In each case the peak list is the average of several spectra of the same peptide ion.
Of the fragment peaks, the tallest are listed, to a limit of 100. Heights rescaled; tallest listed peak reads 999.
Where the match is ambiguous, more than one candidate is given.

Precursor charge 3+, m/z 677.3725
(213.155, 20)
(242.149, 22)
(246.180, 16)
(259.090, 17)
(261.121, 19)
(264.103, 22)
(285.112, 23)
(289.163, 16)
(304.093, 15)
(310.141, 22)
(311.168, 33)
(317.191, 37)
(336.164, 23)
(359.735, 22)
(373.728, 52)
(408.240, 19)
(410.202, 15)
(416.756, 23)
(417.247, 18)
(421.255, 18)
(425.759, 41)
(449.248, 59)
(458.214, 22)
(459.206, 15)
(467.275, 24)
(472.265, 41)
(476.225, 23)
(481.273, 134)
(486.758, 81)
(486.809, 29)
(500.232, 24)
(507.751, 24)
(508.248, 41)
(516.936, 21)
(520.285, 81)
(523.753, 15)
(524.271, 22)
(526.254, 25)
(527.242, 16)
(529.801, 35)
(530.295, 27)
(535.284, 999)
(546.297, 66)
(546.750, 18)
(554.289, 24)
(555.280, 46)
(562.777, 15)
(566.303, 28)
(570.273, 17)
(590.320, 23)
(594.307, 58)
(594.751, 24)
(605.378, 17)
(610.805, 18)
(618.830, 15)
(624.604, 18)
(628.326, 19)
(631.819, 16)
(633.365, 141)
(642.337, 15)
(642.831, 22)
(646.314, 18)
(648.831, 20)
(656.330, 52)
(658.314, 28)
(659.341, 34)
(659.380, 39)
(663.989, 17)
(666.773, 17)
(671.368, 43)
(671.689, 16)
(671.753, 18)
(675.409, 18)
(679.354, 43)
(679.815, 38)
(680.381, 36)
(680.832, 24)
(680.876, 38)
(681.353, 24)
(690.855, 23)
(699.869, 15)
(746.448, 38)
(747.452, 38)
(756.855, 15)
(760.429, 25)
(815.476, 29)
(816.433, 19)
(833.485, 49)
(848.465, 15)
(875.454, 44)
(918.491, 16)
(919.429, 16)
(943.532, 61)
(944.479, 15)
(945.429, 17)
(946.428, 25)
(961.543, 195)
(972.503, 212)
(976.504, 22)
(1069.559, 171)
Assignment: PTHLAILSQPPDTINGSIR
Estimated confidence: 99%
Modifications: none
Theoretical neutral mass: 2029.0956 Da
Bonds covered: 12 of 18
From protein: Phosphoenolpyruvate carboxylase 1 (PEP1, P04711)
Residues: 651-669
Residues whose order the peaks leave open: P1-H3, N15-R19
Peak assignments: 546.297 (y5), 659.380 (y6), 760.429 (y7), 875.454 (y8), 972.503 (y9), 486.758 (y9^2), 1069.559 (y10), 535.284 (y10^2), 642.831 (y12^2), 336.164 (b3), 449.248 (b4), 520.285 (b5), 633.365 (b6), 317.191 (b6^2), 746.448 (b7), 373.728 (b7^2), 833.485 (b8), 417.247 (b8^2), 961.543 (b9), 481.273 (b9^2), 529.801 (b10^2), 690.855 (y13-17^2), 815.476 (b8-18), 408.240 (b8-18^2), 943.532 (b9-18), 472.265 (b9-18^2), 421.255 (a4), 605.378 (a6), 671.368 (precursor-18^3), 671.689 (precursor-17^3), 310.141 (PPD internal), 410.202 (SQPP internal), 524.271 (PPDTI internal), 530.295 (b10^2 M+1)

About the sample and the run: Source species: Zea mays. Ion dissociation was performed by CID.